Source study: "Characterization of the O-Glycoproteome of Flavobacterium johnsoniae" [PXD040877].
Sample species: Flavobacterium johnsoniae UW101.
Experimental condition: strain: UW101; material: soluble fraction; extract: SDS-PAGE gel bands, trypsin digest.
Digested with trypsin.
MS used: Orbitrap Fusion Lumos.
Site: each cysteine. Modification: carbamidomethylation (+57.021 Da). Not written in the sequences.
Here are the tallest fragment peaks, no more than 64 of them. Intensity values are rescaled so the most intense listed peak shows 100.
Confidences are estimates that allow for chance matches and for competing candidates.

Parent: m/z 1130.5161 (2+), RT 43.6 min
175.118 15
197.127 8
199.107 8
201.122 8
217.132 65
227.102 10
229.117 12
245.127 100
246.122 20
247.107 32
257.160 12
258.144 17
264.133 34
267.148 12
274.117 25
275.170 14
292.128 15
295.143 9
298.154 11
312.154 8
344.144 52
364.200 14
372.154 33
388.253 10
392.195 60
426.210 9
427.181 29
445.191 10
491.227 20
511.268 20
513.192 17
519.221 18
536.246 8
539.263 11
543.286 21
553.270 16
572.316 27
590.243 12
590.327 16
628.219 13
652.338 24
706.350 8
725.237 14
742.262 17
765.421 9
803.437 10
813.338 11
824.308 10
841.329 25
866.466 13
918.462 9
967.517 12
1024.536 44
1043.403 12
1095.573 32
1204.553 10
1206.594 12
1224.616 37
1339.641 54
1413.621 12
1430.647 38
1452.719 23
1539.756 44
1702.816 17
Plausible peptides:
1. QYPFFFPEGNDDNVW(+15.99)LQK - highly likely, 90%
Mass error: -4.3 ppm
Source protein: GldB (gldB, A5FJ02)
Location: 57-74
Organism: Flavobacterium johnsoniae
Peak labels: y2-H2O 257.160, y2-NH3 258.144, a2 264.133, b2-H2O 274.117, y2 275.170, b2 292.128, b3-NH3 372.154, y3 388.253, b4-NH3 519.221, b4 536.246, y4-H2O 572.316, y4 590.327, y6 803.437, y7 918.462, y10 1204.553, y12-NH3 1413.621, y12 1430.647